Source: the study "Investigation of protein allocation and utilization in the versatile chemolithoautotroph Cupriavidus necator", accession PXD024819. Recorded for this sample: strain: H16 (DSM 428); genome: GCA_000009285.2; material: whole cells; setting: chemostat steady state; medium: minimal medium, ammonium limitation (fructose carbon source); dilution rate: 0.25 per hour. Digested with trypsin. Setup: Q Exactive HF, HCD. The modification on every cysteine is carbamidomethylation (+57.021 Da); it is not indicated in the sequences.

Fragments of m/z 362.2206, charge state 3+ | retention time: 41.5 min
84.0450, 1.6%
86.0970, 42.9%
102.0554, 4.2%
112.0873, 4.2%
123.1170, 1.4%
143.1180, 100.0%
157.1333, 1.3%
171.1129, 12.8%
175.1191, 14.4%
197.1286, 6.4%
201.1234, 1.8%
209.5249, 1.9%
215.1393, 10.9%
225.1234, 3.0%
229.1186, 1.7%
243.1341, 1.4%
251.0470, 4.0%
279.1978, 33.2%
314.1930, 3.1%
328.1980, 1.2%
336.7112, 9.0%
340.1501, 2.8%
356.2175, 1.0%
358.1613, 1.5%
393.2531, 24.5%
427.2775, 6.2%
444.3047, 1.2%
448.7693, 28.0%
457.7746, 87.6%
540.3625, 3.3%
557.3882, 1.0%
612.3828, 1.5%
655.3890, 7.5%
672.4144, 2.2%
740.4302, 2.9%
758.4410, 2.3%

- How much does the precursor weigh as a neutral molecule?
  The value is 1083.640 Da, the product of (m/z − 1.00728) and 3.

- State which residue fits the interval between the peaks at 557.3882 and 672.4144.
  The interval measures 115.0262 and matches aspartate (D), residue mass 115.0269.

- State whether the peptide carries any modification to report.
  No.

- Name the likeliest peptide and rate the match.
  1) GIELDLLRR [99%]

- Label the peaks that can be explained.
  175.1191 -> y1, 444.3047 -> y3, 557.3882 -> y4, 279.1978 -> y4++, 672.4144 -> y5, 336.7112 -> y5++, 393.2531 -> y6++, 457.7746 -> y7++, 171.1129 -> b2, 314.1930 -> y2-NH3, 427.2775 -> y3-NH3, 540.3625 -> y4-NH3, 655.3890 -> y5-NH3, 328.1980 -> y5-NH3++, 448.7693 -> y7-H2O++, 143.1180 -> a2, 356.2175 -> precursor-H2O+++, 201.1234 -> int LD-CO, 215.1393 -> int IE-CO, 225.1234 -> int IE-H2O, 229.1186 -> int LD, 243.1341 -> int IE, 340.1501 -> int ELD-H2O, 358.1613 -> int ELD, 84.0450 -> imm E-H2O, 86.0970 -> imm L/I, 102.0554 -> imm E, 112.0873 -> imm R-NH3

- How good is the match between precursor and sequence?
  m/z (calc) = 362.2206; error = -0.1 ppm.

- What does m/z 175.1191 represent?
  That's y1 at m/z 175.1191, in other words the last residue (R), charge 1+.

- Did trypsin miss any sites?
  1 found, after R8.